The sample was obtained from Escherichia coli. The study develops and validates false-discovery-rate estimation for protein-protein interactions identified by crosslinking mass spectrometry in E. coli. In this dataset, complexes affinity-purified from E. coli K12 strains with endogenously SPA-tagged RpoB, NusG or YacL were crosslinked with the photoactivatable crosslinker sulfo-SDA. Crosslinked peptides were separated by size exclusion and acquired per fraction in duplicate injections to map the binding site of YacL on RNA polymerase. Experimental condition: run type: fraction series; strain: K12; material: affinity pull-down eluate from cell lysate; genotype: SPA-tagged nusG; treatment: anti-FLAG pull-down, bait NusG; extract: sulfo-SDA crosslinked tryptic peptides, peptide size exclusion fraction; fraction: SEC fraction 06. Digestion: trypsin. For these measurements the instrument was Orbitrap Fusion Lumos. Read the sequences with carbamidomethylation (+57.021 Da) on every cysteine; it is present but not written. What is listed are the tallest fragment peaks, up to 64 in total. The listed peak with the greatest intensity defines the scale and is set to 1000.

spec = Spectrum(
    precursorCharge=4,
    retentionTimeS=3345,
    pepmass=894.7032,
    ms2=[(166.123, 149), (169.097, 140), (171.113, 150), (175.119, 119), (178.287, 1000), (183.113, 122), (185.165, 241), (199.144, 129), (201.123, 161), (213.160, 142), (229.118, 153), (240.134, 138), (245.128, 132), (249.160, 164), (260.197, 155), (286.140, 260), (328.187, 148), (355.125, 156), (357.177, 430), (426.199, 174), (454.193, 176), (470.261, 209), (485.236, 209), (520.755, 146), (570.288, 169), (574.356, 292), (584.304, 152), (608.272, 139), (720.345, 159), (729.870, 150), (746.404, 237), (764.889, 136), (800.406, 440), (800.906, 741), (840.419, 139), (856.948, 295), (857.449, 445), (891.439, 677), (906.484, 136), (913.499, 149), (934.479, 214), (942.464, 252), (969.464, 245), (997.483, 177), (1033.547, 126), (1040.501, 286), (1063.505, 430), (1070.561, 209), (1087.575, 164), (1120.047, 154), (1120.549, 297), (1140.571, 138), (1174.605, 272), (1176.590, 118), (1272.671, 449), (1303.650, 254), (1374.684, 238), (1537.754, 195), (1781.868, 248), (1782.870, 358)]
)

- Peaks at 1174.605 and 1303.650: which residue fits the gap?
  The match is glutamate (E): gap 129.045, residue mass 129.043.

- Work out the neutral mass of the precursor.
  Result 3574.784 Da; calc: (m/z − 1.00728) × 4.

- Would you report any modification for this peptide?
  No, none to report.

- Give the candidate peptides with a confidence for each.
  - AVDAINAGQEAVVVLDQTPFYAESGGQVGDKGELK | 99%

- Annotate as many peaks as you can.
  891.439 = y17²⁺ | 1063.505 = y20²⁺ | 357.177 = b4 | 1782.870 = y17+i | 1120.549 = y21²⁺+i | 574.356 = y5 | 1040.501 = b11 | 1174.605 = y12 | 286.140 = b3 | 1303.650 = y13 | 1781.868 = y17 | 969.464 = b10 | 1374.684 = y14 | 746.404 = y7 | 470.261 = b5 | 1537.754 = y15 | 997.483 = y19-NH3²⁺ | 1087.575 = y11 | 260.197 = y2 | 1120.047 = y21²⁺ | 584.304 = b6 | 171.113 = b2 | 328.187 = internal VLD | 840.419 = b9 | 608.272 = internal PFYAE

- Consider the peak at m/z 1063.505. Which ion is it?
  Ion y20²⁺ is the peak at m/z 1063.505: the last 20 residues (DQTPFYAESGGQVGDKGELK), charge 2+.

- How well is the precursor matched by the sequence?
  The calculated m/z is 894.7021, so the error is +1.3 ppm.

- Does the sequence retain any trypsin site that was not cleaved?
  The sequence shows 1: after K31.

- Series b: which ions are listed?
  b2, b3, b4, b5, b6, b9, b10 and b11.